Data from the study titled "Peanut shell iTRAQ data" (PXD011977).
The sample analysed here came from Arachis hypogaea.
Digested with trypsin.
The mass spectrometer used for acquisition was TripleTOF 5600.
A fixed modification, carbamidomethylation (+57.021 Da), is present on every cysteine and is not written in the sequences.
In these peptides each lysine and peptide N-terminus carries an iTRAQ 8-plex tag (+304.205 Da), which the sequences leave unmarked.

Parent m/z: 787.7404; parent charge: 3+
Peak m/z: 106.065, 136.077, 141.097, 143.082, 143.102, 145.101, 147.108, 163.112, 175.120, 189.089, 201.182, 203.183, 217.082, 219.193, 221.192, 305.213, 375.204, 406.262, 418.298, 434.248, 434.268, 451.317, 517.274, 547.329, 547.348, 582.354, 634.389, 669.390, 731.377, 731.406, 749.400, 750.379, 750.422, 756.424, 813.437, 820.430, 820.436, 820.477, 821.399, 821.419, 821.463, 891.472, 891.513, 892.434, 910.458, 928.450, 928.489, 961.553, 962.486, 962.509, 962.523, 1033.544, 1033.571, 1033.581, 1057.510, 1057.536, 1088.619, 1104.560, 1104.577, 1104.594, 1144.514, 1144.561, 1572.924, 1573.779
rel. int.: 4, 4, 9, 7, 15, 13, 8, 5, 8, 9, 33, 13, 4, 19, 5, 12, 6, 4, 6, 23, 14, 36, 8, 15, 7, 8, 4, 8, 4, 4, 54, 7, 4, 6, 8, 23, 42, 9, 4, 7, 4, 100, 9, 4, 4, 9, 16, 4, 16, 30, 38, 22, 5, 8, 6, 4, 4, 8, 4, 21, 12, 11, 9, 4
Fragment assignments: y1 +K at 451.317, y2 +M at 582.354, y3 +S at 669.390, y4 +S at 756.424, y5 +G at 813.437, y7 +EN[Deamidated] at 1057.510, y8 +S at 1144.561, b1 +E at 434.248, b2 +L at 547.348, b4 +SD at 749.400, b5 +A at 820.436, b6 +A at 891.472, b7 +A at 962.509, b8 +A at 1033.544, b9 +A at 1104.577, y6-H2O at 910.458, b4-H2O at 731.377, a1 at 406.262, int AA at 143.082, int SE at 217.082, intact tag at 305.213
Candidate: ELSDAAAAALSEN[Deamidated]GSSMK [good, 90%]
PTMs: deamidation on N13; Chemical formula: C84[13C]14H165N25[15N]2O37S; Monoisotopic mass: 2360.1991 Da; Bond coverage: 15 of 17; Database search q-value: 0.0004; Protein match: Glycosyltransferase (Ahy_A02g009525, A0A445EHA2); Observed mass: 2360.199 Da; Stretches of unproven order: S3-D4, E12-N13